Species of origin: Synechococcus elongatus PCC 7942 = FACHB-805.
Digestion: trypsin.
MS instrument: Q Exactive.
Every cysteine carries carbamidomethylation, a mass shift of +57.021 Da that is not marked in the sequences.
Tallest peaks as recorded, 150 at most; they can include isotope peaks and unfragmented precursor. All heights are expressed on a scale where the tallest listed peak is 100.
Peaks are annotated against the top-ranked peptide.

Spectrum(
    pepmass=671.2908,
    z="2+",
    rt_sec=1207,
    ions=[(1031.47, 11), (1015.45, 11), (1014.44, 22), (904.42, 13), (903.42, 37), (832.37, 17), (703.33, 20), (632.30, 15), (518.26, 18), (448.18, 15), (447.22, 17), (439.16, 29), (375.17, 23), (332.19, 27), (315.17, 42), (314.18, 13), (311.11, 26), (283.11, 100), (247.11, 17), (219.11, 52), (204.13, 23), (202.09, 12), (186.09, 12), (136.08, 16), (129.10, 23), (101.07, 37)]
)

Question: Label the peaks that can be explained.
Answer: [(204.13, "y2 +GK"), (332.19, "y3 +Q"), (447.22, "y4 +D"), (518.26, "y5 +A"), (632.30, "y6 +N"), (703.33, "y7 +A"), (832.37, "y8 +E"), (903.42, "y9 +A"), (1031.47, "y10 +Q"), (311.11, "b2 +M[+15.9949]Y"), (439.16, "b3 +Q"), (129.10, "y1-H2O"), (314.18, "y3-H2O"), (315.17, "y3-NH3"), (1014.44, "y10-NH3"), (247.11, "b2-CH4SO"), (375.17, "b3-CH4SO"), (283.11, "a2"), (186.09, "internal AN"), (101.07, "imm Q"), (136.08, "imm Y"), (904.42, "y9 isotope"), (1015.45, "y10-NH3 isotope")]

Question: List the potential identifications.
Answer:
- M[+15.9949]YQAEANADQGK (99%)

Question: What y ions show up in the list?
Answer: y2, y3, y4, y5, y6, y7, y8, y9 and y10.

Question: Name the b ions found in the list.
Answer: b2 and b3.

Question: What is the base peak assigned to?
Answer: Identity of m/z 283.11: a2 - the first 2 residues (MY), charge 1+, minus CO.

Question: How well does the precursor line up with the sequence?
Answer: Error +0.3 ppm vs. calculated m/z 671.2906.